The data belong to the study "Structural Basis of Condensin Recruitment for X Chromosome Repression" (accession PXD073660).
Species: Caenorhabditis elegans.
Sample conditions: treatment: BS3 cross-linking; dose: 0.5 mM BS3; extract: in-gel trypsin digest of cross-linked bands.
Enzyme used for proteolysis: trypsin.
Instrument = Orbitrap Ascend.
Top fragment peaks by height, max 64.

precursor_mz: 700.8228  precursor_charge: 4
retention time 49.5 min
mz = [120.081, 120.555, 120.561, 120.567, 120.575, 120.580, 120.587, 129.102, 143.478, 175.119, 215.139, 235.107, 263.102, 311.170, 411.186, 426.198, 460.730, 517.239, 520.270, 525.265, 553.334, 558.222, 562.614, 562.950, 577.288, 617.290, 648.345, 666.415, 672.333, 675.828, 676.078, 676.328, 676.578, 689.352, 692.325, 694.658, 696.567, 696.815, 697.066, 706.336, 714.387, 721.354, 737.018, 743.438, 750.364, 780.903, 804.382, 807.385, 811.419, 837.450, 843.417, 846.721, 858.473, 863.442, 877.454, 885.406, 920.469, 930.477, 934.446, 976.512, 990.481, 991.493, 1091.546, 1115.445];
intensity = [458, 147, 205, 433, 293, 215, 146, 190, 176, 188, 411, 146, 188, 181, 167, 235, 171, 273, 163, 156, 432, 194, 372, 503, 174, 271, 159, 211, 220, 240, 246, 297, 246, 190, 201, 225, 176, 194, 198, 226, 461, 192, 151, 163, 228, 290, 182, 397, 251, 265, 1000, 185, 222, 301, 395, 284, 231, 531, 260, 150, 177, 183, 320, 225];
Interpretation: FDNTDKRC(triox)SPFGM(ox)EHLDEIVVQR 35%
Observed mass: 2799.262 Da
Ion assignments: y1 175.119, y6 743.438, y7 858.473, y12²⁺ 721.354, y14²⁺ 843.417, y14³⁺ 562.614, y21³⁺ 846.721, b2 263.102, b9 1115.445, b9²⁺ 558.222, y14-CH4SO²⁺ 811.419, a2 235.107, p-NH3⁴⁺ 696.567, imm. F 120.081, y14³⁺ M+1 562.950, p-NH3⁴⁺ M+1 696.815, p-NH3⁴⁺ M+2 697.066